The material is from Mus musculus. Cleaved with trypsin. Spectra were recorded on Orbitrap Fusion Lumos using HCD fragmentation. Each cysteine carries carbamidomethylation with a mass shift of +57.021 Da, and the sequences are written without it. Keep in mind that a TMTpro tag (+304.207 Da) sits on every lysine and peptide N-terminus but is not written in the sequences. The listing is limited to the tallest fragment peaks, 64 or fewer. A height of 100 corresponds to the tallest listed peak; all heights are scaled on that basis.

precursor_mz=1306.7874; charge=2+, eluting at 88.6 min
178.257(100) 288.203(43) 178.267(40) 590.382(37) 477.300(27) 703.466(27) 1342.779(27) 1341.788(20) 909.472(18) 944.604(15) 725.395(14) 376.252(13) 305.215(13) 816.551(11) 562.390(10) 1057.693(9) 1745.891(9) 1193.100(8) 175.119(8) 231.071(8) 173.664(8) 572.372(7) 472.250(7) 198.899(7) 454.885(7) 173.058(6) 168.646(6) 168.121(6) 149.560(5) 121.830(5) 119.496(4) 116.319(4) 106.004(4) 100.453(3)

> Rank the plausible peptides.
ATLILQIVDKPSPPQDIR
Certainty: 99%
Next best: -

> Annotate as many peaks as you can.
  175.119 y1
  288.203 y2
  305.215 cleaved tag
  376.252 b1
  477.300 b2
  562.390 a3
  572.372 b3-H2O
  590.382 b3
  703.466 b4
  725.395 y6
  816.551 b5
  909.472 y8
  944.604 b6
  1057.693 b7
  1341.788 y9

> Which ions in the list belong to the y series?
y1, y2, y6, y8 and y9.

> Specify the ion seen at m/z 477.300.
m/z 477.300 is b2: the first 2 residues (AT), charge 1+.

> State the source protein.
Myosin-binding protein C, cardiac-type (Mybpc3, O70468), residues 1052 to 1069.

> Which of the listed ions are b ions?
b1, b2, b3, b4, b5, b6 and b7.